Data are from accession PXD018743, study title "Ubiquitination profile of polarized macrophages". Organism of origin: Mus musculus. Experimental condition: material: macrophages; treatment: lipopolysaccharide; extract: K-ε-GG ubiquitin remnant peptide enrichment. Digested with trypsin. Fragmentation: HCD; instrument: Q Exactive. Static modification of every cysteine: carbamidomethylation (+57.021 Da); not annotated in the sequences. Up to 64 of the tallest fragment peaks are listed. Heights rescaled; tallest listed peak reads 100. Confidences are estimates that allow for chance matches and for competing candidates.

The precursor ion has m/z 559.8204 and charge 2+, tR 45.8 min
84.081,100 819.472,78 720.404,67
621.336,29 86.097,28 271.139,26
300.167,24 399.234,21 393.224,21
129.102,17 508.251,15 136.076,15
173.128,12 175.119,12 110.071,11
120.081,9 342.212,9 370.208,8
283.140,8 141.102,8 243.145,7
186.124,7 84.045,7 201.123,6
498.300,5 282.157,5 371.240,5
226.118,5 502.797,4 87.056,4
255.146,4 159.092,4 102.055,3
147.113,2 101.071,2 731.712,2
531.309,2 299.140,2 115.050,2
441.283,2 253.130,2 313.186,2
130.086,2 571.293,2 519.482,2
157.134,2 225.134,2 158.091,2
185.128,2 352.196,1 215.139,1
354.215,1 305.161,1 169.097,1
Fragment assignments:
175.12  y1 +R
393.22  y3 +AF
508.25  y4 +D
621.34  y5 +I
720.40  y6 +V
819.47  y7 +V
531.31  y8 2+ +K(+114.04)
300.17  b2 +GK(+114.04)
399.23  b3 +V
498.30  b4 +V
158.09  y1-NH3
305.16  y2-NH3
352.20  y6-NH3 2+
282.16  b2-H2O
283.14  b2-NH3
371.24  a3
342.21  internal-K(+114.04)V
441.28  internal-K(+114.04)VV
86.10  imm L/I
120.08  imm F
Best candidate: GK(+114.04)VVIDAFR
Certainty: confident
Modified residues: a diglycine remnant of ubiquitin on K2 | Error: +1.7 ppm | Cleavages seen: 7 of 8 | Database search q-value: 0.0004 | Protein: 26S proteasome non-ATPase regulatory subunit 14 (Psmd14, O35593) | Measured neutral mass: 1117.626 Da | Order not fixed by the main ion series: A7-F8